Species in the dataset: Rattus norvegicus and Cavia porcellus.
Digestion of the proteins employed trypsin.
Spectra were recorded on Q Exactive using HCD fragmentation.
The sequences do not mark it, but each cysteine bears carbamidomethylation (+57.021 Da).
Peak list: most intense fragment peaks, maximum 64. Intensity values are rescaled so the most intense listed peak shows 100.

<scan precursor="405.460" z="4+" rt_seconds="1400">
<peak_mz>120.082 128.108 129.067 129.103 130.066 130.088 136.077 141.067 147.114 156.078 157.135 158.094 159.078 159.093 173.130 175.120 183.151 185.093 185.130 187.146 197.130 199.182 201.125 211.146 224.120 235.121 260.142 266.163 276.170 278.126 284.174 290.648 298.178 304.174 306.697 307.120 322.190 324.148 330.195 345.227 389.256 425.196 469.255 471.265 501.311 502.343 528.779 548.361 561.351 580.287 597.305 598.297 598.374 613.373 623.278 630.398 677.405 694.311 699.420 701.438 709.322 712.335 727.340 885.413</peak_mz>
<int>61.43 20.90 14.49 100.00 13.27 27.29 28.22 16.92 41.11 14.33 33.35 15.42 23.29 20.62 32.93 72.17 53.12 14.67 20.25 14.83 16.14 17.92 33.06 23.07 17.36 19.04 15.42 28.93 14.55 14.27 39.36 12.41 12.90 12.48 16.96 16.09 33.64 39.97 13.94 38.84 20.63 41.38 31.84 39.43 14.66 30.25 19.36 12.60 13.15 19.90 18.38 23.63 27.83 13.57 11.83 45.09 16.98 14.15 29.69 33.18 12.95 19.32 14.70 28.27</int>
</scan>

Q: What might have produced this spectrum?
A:
1. VTWHPLSAEEGQHK (prob. 0.99)

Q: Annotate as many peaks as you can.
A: 147.114 -> y1; 284.174 -> y2; 469.255 -> y4; 598.297 -> y5; 727.340 -> y6; 885.413 -> y8; 201.125 -> b2; 129.103 -> y1-H2O; 130.088 -> y1-NH3; 266.163 -> y2-H2O; 580.287 -> y5-H2O; 290.648 -> y5-H2O++; 173.130 -> a2; 298.178 -> PLS internal; 425.196 -> TWH internal; 159.093 -> imm(W)